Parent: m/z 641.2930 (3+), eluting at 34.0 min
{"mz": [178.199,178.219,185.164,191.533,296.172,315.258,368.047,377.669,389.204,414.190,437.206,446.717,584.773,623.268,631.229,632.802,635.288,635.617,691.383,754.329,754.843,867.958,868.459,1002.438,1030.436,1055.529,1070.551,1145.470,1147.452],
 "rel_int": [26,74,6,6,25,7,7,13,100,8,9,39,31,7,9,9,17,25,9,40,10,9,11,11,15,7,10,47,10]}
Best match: C[+57.0215]PRPQDFEN[+0.9840]GEYRPR 0.90
PTMs: carbamidomethylation on C1 and deamidation on N9 | Theoretical neutral mass: 1920.8537 Da | Bonds covered: 5 of 14 | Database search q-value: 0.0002 | Measured neutral mass: 1920.857 Da
Peaks accounted for: 296.172 (y4^2+); 389.204 (y6^2+); 446.717 (y7^2+); 584.773 (y9^2+); 754.843 (y12^2+); 414.190 (b3); 754.329 (b6); 377.669 (b6^2+); 1030.436 (b8); 1145.470 (b9); 635.288 (parent-H2O^3+); 635.617 (parent-NH3^3+)

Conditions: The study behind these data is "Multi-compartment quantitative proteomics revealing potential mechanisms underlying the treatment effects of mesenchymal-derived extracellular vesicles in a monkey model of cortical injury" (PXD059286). Sample organism: Macaca mulatta. Recorded for this sample: material: depleted plasma; health: cortical injury of primary motor cortex; time: 14 days after injury (before second infusion). The protease here was trypsin. Instrument: Orbitrap Fusion Lumos (fragmentation by HCD).